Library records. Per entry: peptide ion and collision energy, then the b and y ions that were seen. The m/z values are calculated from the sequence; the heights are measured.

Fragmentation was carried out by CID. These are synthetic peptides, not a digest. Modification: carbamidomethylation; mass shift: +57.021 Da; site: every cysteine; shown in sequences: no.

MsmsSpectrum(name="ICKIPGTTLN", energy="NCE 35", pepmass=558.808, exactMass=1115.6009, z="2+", mass=np.array([246.145, 274.122, 335.191, 347.193, 402.217, 422.250, 436.239, 448.240, 492.781, 502.266, 515.301, 602.314, 612.354, 669.375, 715.398, 770.423, 843.493, 871.471, 984.555, 1003.524]), intensity=np.array([3.0, 16.9, 0.8, 2.3, 22.4, 1.9, 8.5, 2.6, 18.3, 9.8, 67.7, 100.0, 3.4, 1.1, 7.9, 7.3, 24.4, 6.8, 5.3, 4.2]), label=["y2", "b2", "b6++", "y3", "b3", "y8++", "b8++", "y4", "b9++", "y9++", "b4", "y6", "b5", "b6", "y7", "b7", "y8", "b8", "b9", "y9"])

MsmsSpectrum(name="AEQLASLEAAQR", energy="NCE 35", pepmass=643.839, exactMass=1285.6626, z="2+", mass=np.array([201.087, 303.178, 329.146, 344.193, 374.215, 387.709, 423.227, 442.230, 445.252, 513.267, 543.799, 574.294, 600.299, 608.320, 687.378, 713.383, 774.410, 842.425, 845.448, 913.463, 958.532, 984.500, 1086.590, 1112.558]), intensity=np.array([3.0, 20.9, 19.3, 0.1, 35.7, 0.4, 0.3, 20.0, 54.7, 48.5, 28.0, 70.4, 20.7, 1.7, 34.7, 24.1, 100.0, 30.6, 54.2, 27.5, 18.3, 24.5, 2.9, 12.7]), label=["b2", "y2", "b3", "y6++", "y3", "y7++", "y8++", "b4", "y4", "b5", "y10++", "y5", "b6", "y11++", "y6", "b7", "y7", "b8", "y8", "b9", "y9", "b10", "y10", "b11"])

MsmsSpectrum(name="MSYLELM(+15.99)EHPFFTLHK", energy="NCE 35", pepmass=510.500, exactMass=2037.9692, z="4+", mass=np.array([147.113, 199.132, 219.080, 284.172, 297.169, 323.190, 382.143, 397.256, 434.882, 445.250, 472.576, 495.227, 498.303, 513.780, 575.749, 578.301, 624.270, 624.275, 631.629, 645.372, 651.819, 697.810, 708.361, 737.354, 771.344, 772.882, 792.440, 829.424, 884.389, 889.493, 910.956, 1013.432, 1026.552, 1150.491, 1155.595]), intensity=np.array([0.8, 1.6, 19.5, 2.6, 1.1, 1.5, 10.3, 10.8, 14.7, 11.2, 16.8, 19.3, 34.3, 1.0, 0.7, 16.1, 24.8, 24.8, 14.8, 6.0, 90.5, 6.5, 80.0, 5.1, 3.9, 100.0, 0.7, 88.9, 0.6, 3.8, 0.6, 0.2, 0.3, 0.1, 0.1]), label=["y1", "y3++", "b2", "y2", "y7+++", "y5++", "b3", "y3", "y10+++", "y7++", "y11+++", "b4", "y4", "y8++", "b9++", "y9++", "b5", "b10++", "b15+++", "y5", "y10++", "b11++", "y11++", "b6", "b12++", "y12++", "y6", "y13++", "b7", "y7", "y14++", "b8", "y8", "b9", "y9"])

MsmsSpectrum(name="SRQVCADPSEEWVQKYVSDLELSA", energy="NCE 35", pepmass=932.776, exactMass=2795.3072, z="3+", mass=np.array([290.171, 316.153, 372.199, 409.185, 419.214, 471.267, 501.227, 532.298, 565.748, 630.270, 631.298, 647.325, 676.359, 702.335, 723.309, 734.357, 772.844, 817.362, 833.425, 836.873, 900.920, 941.957, 982.452, 990.483, 996.488, 1001.447, 1031.986, 1047.997, 1075.502, 1083.516, 1124.583, 1130.490, 1133.016, 1163.531, 1189.558, 1252.642, 1254.079, 1259.532, 1277.094, 1310.621, 1351.710, 1445.611, 1537.790, 1544.680, 1666.832, 1672.738, 1795.875, 1882.907, 1963.897]), intensity=np.array([1.5, 0.6, 0.2, 0.3, 2.0, 2.0, 0.2, 1.4, 1.0, 2.2, 0.8, 1.3, 0.1, 1.4, 5.1, 8.3, 10.9, 11.6, 2.6, 74.5, 10.2, 0.1, 15.3, 7.0, 2.9, 0.6, 94.8, 0.4, 22.0, 0.5, 3.2, 0.9, 37.9, 1.4, 41.8, 2.5, 100.0, 2.0, 0.4, 31.5, 0.7, 0.9, 0.1, 1.5, 0.1, 0.6, 0.1, 0.1, 0.1]), label=["y3", "b5++", "b3", "b7++", "y4", "b4", "b9++", "y5", "b10++", "b11++", "b5", "y6", "y12++", "b6", "b12++", "y7", "b13++", "b7", "y8", "b14++", "b15++", "y16++", "b16++", "y17++", "y9", "b9", "b17++", "y18++", "b18++", "y19++", "y10", "b10", "b19++", "y20++", "b20++", "y11", "b21++", "b11", "y22++", "b22++", "y12", "b12", "y13", "b13", "y14", "b14", "y15", "y16", "b16"])

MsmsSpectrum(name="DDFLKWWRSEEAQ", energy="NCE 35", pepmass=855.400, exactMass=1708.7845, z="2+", mass=np.array([347.156, 360.170, 378.130, 403.198, 453.209, 476.199, 491.214, 496.237, 546.249, 563.231, 574.288, 610.296, 617.804, 619.309, 666.838, 682.325, 719.332, 740.373, 746.846, 782.365, 797.886, 805.388, 905.411, 991.467, 1091.490, 1147.568, 1219.585, 1234.600, 1332.670, 1363.643, 1479.738, 1492.686, 1563.723]), intensity=np.array([0.6, 1.0, 25.9, 0.1, 0.1, 0.2, 13.7, 0.1, 0.6, 2.2, 1.3, 15.6, 0.7, 3.0, 12.5, 4.9, 22.4, 48.3, 26.1, 46.0, 34.7, 22.9, 60.8, 7.1, 100.0, 11.3, 23.7, 2.0, 2.1, 6.6, 0.2, 4.2, 7.6]), label=["y3", "y6++", "b3", "b6++", "y7++", "y4", "b4", "b7++", "y8++", "y5", "b8++", "y9++", "b9++", "b5", "y10++", "b10++", "y6", "y11++", "b11++", "b12++", "y12++", "b6", "y7", "b7", "y8", "b8", "y9", "b9", "y10", "b10", "y11", "b11", "b12"])

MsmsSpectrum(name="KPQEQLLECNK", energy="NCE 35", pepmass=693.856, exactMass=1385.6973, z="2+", mass=np.array([226.155, 261.156, 306.161, 354.214, 419.245, 421.186, 483.256, 517.253, 550.229, 563.782, 581.282, 611.315, 620.803, 629.808, 663.313, 724.399, 776.397, 837.483, 904.456, 966.525, 1033.498, 1126.556, 1161.557, 1240.599, 1258.610]), intensity=np.array([13.4, 6.4, 0.2, 3.1, 0.2, 36.0, 12.2, 0.7, 30.6, 2.7, 3.9, 7.0, 3.9, 100.0, 29.2, 22.3, 15.0, 42.4, 14.7, 62.7, 35.2, 23.5, 28.7, 17.5, 38.6]), label=["b2", "y2", "b5++", "b3", "b7++", "y3", "b4", "y8++", "y4", "b9++", "y9++", "b5", "b10++", "y10++", "y5", "b6", "y6", "b7", "y7", "b8", "y8", "b9", "y9", "b10", "y10"])

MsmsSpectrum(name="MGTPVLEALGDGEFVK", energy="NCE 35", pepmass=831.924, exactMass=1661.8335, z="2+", mass=np.array([246.181, 290.117, 387.170, 393.250, 468.245, 486.238, 522.292, 579.314, 589.309, 599.322, 694.341, 737.893, 751.362, 799.402, 864.446, 912.486, 935.483, 969.507, 1064.526, 1084.534, 1141.556, 1177.610, 1270.598, 1276.678, 1373.731, 1417.667, 1474.779, 1516.735, 1531.800]), intensity=np.array([1.0, 3.8, 0.9, 11.3, 7.1, 6.3, 5.1, 22.5, 0.9, 10.8, 22.4, 19.9, 100.0, 9.7, 36.7, 23.4, 47.1, 5.7, 45.9, 16.0, 2.8, 36.7, 12.7, 6.4, 26.0, 3.4, 0.2, 10.3, 0.9]), label=["y2", "b3", "b4", "y3", "y9++", "b5", "y4", "y5", "y11++", "b6", "y6", "y14++", "y7", "b8", "y8", "b9", "y9", "b10", "y10", "b11", "b12", "y11", "b13", "y12", "y13", "b14", "y14", "b15", "y15"])